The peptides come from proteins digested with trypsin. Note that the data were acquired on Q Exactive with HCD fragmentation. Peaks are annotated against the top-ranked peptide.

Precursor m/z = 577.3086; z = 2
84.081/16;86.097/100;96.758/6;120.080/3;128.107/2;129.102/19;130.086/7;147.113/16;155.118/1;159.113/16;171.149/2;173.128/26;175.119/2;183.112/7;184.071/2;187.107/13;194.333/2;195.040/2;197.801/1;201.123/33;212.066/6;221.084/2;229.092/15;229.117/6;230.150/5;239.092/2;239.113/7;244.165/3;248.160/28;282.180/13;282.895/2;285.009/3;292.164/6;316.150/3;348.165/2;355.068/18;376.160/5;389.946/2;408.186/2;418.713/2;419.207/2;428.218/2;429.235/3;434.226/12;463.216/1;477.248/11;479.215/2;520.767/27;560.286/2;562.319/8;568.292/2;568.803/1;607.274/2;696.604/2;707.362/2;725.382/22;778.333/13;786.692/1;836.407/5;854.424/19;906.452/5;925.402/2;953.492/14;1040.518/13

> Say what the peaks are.
y1: 147.113
y2: 248.160
y4: 434.226
y5: 562.319
y6: 725.382
y7: 854.424
y8: 953.492
y8(2+): 477.248
y9: 1040.518
y9(2+): 520.767
b2: 201.123
b4: 429.235
b8: 906.452
y1-18: 129.102
y1-17: 130.086
y2-18: 230.150
y7-18: 836.407
y7-18(2+): 418.713
y7-17(2+): 419.207
b2-18: 183.112
b3-18: 282.180
a2: 173.128
internal SV-28: 159.113
internal SV: 187.107
internal VE: 229.117
internal YK: 292.164
internal SVE: 316.150
internal SVEY: 479.215
imm K-17: 84.081
imm L/I: 86.097

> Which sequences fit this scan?
ISVEYKGETK, 99%

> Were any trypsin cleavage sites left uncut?
It contains 1, located after K6.

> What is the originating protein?
Heat shock cognate protein 70 (TRIADDRAFT_38294, B3S8M5, Trichoplax adhaerens), residues 103 to 112 (not unique: other genes encoding it, 1).

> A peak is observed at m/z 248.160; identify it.
The peak at m/z 248.160 is y2: the last 2 residues (TK), charge 1+.